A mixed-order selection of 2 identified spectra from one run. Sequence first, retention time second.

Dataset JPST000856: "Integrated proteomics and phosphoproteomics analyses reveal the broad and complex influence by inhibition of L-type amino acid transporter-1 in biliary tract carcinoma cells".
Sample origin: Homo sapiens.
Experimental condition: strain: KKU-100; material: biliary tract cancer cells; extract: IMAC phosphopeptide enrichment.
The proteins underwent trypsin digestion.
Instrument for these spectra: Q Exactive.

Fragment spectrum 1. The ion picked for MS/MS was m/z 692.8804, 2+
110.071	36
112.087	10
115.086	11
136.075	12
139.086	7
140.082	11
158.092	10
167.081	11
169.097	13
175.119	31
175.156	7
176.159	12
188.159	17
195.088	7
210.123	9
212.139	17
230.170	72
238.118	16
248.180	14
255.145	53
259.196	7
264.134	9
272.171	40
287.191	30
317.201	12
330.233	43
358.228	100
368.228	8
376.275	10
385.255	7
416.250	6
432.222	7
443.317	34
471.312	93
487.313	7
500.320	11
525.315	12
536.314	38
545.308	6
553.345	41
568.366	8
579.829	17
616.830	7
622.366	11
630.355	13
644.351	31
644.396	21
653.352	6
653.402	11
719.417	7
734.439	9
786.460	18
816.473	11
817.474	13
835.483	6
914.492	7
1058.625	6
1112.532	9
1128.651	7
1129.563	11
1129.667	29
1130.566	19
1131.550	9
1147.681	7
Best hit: (+229.16)-GALPPS(+79.97)PALPR (prob. 99%)
Fragment matches:
- b2, 358.23
- b3, 471.31
- whole tag, 230.17
- y2-NH3, 255.15
- a2, 330.23
- y5, 553.35
- y2, 272.17
- y5-NH3, 536.31
- a3, 443.32
- y1, 175.12
- b1, 287.19
- int PA, 169.10
- y6-H3PO4, 622.37
- y8-H3PO4, 816.47
- y1-NH3, 158.09
- imm R-NH3, 112.09
- b6-H3PO4, 734.44
- b4, 568.37
- y3-NH3, 368.23
- y3, 385.26
- y7-H3PO4, 719.42
- a1, 259.20
Recorded at 59.2 min

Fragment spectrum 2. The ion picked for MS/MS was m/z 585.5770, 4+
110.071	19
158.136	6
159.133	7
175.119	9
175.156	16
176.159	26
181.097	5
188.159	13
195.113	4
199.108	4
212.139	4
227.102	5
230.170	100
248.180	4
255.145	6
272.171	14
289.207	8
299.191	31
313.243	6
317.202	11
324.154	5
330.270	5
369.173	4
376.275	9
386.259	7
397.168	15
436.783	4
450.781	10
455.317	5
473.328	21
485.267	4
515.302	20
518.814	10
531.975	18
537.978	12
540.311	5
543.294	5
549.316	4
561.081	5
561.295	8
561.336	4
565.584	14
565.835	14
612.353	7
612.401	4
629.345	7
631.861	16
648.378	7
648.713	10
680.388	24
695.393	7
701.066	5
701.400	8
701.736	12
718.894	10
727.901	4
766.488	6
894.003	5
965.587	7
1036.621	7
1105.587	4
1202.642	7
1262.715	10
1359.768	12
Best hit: (+229.16)-S(+79.97)PEK(+229.16)PPEAGAAHK(+229.16)PR (prob. 99%)
Fragment matches:
- whole tag, 230.17
- y11²⁺, 680.39
- imm H, 110.07
- y10²⁺, 631.86
- b1, 397.17
- y2, 272.17
- y11, 1359.77
- y14³⁺ M+1, 648.71
- y8²⁺, 518.81
- y10, 1262.72
- y1, 175.12
- y14³⁺, 648.38
- y8, 1036.62
- y7, 965.59
- y2-NH3, 255.15
- y4, 766.49
- int PPE, 324.15
- prec-H3PO4⁴⁺, 561.08
- a1, 369.17
- y3-NH3, 612.40
- prec-H3PO4⁴⁺ M+1, 561.34
Recorded at 40.6 min